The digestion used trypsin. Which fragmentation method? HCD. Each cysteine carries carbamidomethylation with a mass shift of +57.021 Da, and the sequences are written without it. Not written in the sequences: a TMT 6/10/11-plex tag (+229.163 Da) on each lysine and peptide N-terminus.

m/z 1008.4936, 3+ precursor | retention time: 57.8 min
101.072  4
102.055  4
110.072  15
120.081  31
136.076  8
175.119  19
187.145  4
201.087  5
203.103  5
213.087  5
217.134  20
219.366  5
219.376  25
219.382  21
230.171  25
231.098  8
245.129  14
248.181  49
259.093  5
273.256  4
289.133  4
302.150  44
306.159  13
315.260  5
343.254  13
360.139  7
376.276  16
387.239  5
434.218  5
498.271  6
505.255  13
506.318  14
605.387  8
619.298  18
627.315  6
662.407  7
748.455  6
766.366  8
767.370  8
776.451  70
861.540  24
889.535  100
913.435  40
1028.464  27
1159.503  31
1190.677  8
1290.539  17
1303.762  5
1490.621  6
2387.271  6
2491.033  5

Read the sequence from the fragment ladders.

With m/z 1008.4936 and charge 3+, the precursor has a neutral mass of 3022.459 Da.

y ions: C-terminus first, starting mass water plus a proton (19.018):
y1 175.119: +156.101 = R
y2 306.159: +131.040 = M
y3 434.218: +128.059 = Q
y4 505.255: +71.037 = A
y5 619.298: +114.043 = N
y6 766.366: +147.068 = F
y7 913.435: +147.069 = F
y8 1028.464: +115.029 = D
y9 1159.503: +131.039 = M
y10 1290.539: +131.036 = M
y12 1490.621: +200.082 = a mass that would fit A + E
Spacing between the final y ion and MH+: 1532.85 = an open gap

The b-ion series, read from the N-terminus, with a start of 1.007 (one proton):
b1 343.254: +342.247 = L/I with the terminal +229.16
b2 506.318: +163.064 = Y
b3 605.387: +99.069 = V
b4 662.407: +57.020 = G
b5 776.451: +114.044 = N
b6 889.535: +113.084 = L/I
b? 1190.677: +301.142 = an open gap
b? 1303.762: +113.085 = L/I

From b 1303.762, y 1490.621 and the neutral mass: 230.09 = a mass that would fit E + T, or M + V

The steps fix LYVGNL[gap 301.142]L[gap 230.09][gap 200.082]MMDFFNAQMR, where a mass stands for residues that they leave open. Any L could be I.

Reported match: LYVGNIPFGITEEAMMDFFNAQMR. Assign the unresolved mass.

Gap 301.142 -> PFG (301.143)
Gap 230.09 -> TE (230.090)
Gap 200.082 -> EA (200.080)
Its calculated mass is 3022.459 Da, and the precursor gives 3022.459.

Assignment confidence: confident
Identified fragments:
889.535 → b6
776.451 → b5
302.150 → PFG internal
913.435 → y7
120.081 → immonium F
1159.503 → y9
1028.464 → y8
230.171 → tag ion
861.540 → a6
217.134 → PF-28 internal
175.119 → y1
619.298 → y5
1290.539 → y10
245.129 → PF internal
506.318 → b2
505.255 → y4
343.254 → b1
306.159 → y2
605.387 → b3
231.098 → TE internal
136.076 → immonium Y
766.366 → y6
1190.677 → b9
360.139 → TEE internal
662.407 → b4
1490.621 → y12
748.455 → a5
213.087 → TE-18 internal
1303.762 → b10
203.103 → TE-28 internal
434.218 → y3
259.093 → EE internal
201.087 → EA internal
315.260 → a1
102.055 → immonium E
289.133 → y2-17
101.072 → immonium Q